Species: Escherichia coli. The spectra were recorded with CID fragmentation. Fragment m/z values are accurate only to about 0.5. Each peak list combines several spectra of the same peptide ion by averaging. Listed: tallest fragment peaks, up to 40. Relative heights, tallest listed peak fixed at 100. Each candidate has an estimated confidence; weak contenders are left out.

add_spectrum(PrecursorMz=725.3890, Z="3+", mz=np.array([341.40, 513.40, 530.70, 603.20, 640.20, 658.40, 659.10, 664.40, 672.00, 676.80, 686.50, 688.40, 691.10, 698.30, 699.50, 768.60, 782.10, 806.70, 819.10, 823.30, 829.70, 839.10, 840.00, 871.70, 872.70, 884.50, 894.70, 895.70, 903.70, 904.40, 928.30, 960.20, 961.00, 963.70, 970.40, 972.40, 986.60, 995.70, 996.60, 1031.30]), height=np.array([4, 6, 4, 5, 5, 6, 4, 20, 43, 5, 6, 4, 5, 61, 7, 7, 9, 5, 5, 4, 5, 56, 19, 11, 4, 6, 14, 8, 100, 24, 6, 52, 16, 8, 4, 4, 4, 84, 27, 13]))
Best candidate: LAALENEM[Oxidation]IIFTSPDLKPR, fairly high, 90%
Chemical formula: C97H160N24O30S; Source protein: Protein HtrL (htrL, P25666); Protein positions: 43-61; Species: Escherichia coli; Stretches of unproven order: E7-I10, F11-D15, L16-R19
Labelled peaks: 513.40 y4, 530.70 y9++, 664.40 y17+++, 782.10 y13++, 839.10 y14++, 894.70 y15-H2O++, 903.70 y15++, 960.20 y16++, 995.70 y17++, 1031.30 y18++